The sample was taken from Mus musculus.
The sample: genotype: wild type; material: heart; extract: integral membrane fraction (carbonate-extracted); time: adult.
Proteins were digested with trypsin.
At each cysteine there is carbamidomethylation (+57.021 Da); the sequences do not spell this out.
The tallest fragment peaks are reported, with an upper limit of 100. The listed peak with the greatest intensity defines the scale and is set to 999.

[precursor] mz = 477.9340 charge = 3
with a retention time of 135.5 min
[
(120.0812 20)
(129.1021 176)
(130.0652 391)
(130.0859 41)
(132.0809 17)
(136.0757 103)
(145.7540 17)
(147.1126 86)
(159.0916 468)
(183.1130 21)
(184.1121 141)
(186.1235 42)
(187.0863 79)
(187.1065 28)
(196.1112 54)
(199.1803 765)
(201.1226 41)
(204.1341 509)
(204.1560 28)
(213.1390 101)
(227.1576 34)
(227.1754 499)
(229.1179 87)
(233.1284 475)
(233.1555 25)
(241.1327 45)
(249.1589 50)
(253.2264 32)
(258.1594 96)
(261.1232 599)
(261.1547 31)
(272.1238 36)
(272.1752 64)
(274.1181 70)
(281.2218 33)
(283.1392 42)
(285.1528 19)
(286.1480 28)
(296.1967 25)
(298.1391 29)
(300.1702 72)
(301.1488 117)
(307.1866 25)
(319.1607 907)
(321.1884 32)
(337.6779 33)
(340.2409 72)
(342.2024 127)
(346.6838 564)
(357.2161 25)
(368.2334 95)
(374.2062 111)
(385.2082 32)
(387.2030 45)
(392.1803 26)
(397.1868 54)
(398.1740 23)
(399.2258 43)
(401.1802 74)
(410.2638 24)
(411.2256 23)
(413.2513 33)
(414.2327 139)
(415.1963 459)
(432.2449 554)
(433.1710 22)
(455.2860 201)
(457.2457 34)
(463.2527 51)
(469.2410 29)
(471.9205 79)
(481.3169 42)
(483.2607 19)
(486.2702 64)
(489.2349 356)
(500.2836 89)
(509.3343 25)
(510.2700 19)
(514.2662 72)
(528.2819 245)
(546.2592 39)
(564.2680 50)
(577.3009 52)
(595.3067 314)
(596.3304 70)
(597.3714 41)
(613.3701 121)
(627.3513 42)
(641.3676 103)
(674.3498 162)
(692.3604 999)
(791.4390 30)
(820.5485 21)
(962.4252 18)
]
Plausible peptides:
- LILDWVPYIN[Deamidated]GK (firm, 99%)
PTMs: deamidation on N10
Theoretical neutral mass: 1430.7810 Da
Precursor mass error: -0.5 ppm
Bond coverage: 9 of 11
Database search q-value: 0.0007
From protein: Cytochrome b-c1 complex subunit 10 (Uqcr11, Q9CPX8)
Location: 40-51
Measured neutral mass: 1430.780 Da
Order not shown by the fragments: L3-D4
Annotated peaks: 147.1126 y1 +K | 204.1341 y2 +G | 319.1607 y3 +N[Deamidated] | 432.2449 y4 +I | 595.3067 y5 +Y | 692.3604 y6 +P | 346.6838 y6^2 | 227.1754 b2 +LI | 455.2860 b4 +LD | 641.3676 b5 +W | 129.1021 y1-18 | 130.0859 y1-17 | 186.1235 y2-18 | 187.1065 y2-17 | 301.1488 y3-18 | 414.2327 y4-18 | 199.1803 a2 | 613.3701 a5 | 201.1226 internal LD-28 | 229.1179 internal LD | 233.1284 internal PY-28 | 261.1232 internal PY | 342.2024 internal ILD | 374.2062 internal PYI | 392.1803 internal YIN[Deamidated] | 401.1802 internal DWV | 415.1963 internal LDW | 489.2349 internal PYIN[Deamidated] | 514.2662 internal LDWV | 528.2819 internal ILDW | 546.2592 internal PYIN[Deamidated]G | 136.0757 imm. Y | 159.0916 imm. W